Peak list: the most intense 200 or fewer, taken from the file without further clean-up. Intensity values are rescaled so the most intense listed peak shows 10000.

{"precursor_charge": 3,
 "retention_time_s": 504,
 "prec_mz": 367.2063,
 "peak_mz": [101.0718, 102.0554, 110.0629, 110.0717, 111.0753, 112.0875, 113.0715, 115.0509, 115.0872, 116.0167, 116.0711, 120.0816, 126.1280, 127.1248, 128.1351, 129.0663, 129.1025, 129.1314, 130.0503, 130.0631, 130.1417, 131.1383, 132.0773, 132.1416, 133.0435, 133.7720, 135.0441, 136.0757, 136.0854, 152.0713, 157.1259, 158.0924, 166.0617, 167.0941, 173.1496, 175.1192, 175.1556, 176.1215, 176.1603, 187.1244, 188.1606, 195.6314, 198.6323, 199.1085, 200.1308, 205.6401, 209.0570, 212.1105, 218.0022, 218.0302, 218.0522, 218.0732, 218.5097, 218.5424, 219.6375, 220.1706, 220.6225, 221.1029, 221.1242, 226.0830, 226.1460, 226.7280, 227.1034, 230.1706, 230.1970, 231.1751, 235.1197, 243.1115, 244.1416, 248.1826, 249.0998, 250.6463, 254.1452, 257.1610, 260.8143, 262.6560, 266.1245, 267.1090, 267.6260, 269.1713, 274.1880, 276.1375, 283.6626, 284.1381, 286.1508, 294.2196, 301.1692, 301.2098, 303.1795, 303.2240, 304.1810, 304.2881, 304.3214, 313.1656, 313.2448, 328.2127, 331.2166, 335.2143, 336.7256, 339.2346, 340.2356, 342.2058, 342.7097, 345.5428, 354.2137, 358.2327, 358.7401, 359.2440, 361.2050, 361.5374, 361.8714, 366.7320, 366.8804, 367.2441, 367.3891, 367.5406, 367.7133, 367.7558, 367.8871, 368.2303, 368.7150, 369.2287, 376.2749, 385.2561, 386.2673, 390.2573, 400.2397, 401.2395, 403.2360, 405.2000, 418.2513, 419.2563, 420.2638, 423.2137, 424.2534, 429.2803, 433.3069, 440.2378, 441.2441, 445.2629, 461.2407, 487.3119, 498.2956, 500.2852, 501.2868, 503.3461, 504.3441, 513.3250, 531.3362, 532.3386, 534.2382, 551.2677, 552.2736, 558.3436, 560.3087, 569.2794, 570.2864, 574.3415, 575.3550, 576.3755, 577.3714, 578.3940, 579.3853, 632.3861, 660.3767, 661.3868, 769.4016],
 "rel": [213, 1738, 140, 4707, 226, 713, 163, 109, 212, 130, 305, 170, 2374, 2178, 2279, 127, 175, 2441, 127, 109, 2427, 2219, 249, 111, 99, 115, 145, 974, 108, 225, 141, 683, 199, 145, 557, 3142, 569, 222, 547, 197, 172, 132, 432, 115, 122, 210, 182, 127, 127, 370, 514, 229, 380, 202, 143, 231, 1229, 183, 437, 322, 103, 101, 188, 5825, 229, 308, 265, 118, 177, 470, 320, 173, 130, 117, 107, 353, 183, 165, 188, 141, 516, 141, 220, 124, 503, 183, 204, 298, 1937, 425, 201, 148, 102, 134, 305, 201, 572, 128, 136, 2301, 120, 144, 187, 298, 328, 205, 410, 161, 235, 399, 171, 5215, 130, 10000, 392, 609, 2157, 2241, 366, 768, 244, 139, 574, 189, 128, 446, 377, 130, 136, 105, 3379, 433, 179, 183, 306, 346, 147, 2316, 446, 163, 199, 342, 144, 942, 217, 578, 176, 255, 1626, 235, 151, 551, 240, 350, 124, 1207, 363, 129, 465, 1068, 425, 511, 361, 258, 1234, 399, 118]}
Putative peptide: (tmt)-TSLEHQR
Match probability: 99%
Competing matches: none
Precursor mass error: -1.3 ppm
Intensity explained: 51%
Backbone bonds with an ion: 6 of 6
Protein match: KN motif and ankyrin repeat domains 3 (Kank3, F7FCJ4)
Order not fixed by the main ion series: none
Ions assigned: 101.0718 immonium Q, 102.0554 immonium E, 110.0717 immonium H, 111.0753 immonium H M+1, 112.0875 immonium R-17, 126.1280 tag reporter, 127.1248 tag reporter, 128.1351 tag reporter, 129.1314 tag reporter, 130.1417 tag reporter, 131.1383 tag reporter, 132.1416 tag reporter M+1, 158.0924 y1-17, 175.1192 y1, 176.1215 y1 M+1, 212.1105 y3-17^2+, 220.6225 y3^2+, 221.1242 y3^2+ M+1, 230.1706 intact tag, 231.1751 intact tag M+1, 249.0998 int. EH-18, 266.1245 int. HQ, 267.1090 int. EH, 276.1375 y4-18^2+, 286.1508 y2-17, 303.1795 y2, 303.2240 a1, 304.1810 y2 M+1, 331.2166 b1, 361.2050 p-18^3+, 390.2573 a2, 400.2397 b2-18, 401.2395 b2-18 M+1, 418.2513 b2, 419.2563 b2 M+1, 420.2638 b2 M+2, 423.2137 y3-17, 440.2378 y3, 441.2441 y3 M+1, 503.3461 a3, 513.3250 b3-18, 531.3362 b3, 532.3386 b3 M+1, 551.2677 y4-18, 552.2736 y4-18 M+1, 569.2794 y4, 570.2864 y4 M+1, 632.3861 a4, 660.3767 b4, 769.4016 y6

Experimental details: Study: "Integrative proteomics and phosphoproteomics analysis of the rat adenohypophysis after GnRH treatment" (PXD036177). Taxonomy: Rattus norvegicus. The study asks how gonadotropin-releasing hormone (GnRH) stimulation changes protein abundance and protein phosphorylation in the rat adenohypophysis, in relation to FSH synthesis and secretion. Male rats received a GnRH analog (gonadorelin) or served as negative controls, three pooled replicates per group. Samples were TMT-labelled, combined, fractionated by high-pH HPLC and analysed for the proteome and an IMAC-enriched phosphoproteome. Recorded for this sample: material: adenohypophysis; multiplexed conditions: negative control and GnRH (gonadorelin) treated. Enzymatic digestion was performed using trypsin. For these measurements the instrument was Q Exactive HF and fragmentation was done by HCD.